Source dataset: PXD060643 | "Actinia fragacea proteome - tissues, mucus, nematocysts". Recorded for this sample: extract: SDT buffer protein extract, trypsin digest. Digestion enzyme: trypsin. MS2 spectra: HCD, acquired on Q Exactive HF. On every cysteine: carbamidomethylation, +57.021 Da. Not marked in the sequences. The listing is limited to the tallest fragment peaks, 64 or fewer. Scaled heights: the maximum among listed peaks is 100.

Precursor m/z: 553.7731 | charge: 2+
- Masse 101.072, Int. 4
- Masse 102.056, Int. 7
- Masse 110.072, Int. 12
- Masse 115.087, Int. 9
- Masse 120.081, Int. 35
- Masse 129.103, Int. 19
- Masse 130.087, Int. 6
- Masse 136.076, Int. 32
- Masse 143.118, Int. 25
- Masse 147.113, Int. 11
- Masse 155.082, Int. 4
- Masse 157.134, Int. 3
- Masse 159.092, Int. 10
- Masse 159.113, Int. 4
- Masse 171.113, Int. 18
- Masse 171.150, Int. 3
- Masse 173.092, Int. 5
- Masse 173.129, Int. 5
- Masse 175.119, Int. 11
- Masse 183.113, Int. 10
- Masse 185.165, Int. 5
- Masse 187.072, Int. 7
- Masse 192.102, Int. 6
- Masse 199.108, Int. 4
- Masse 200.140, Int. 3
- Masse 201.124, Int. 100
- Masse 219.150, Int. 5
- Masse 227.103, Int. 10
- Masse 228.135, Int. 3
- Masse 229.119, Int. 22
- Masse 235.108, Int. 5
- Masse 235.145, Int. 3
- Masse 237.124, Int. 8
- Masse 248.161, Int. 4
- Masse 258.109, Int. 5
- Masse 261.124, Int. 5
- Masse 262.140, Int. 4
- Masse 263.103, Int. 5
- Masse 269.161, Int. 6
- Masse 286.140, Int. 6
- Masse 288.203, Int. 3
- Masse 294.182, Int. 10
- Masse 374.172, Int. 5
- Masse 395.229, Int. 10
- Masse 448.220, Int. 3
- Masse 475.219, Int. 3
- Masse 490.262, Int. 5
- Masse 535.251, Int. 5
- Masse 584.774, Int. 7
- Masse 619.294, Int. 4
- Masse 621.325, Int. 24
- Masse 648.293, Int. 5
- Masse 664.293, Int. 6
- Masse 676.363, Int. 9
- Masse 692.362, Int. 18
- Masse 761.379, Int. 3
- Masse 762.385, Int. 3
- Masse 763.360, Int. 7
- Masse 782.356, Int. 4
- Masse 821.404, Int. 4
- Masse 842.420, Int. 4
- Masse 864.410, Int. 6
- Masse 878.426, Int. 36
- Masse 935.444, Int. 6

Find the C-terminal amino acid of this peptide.
Lysine, i.e. K.

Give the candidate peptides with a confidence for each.
DLGEAPEFTK
Conf.: confident, 99%

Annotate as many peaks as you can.
imm E = 102.06; imm F = 120.08; y1-H2O = 129.10; y1-NH3 = 130.09; internal-LG-CO = 143.12; y1 = 147.11; internal-LG = 171.11; internal-GE = 187.07; internal-PE-CO = 199.11; a2 = 201.12; internal-PE = 227.10; b2 = 229.12; y2 = 248.16; internal-GEA = 258.11; b3 = 286.14; internal-PEF = 374.17; y3 = 395.23; internal-PEFT = 475.22; y5 = 621.33; y6 = 692.36; y7 = 821.40; y8 = 878.43

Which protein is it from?
Titin-like isoform X3 (LOC116288075, A0A6P8HDK5, Actinia tenebrosa), residues 4932 to 4941.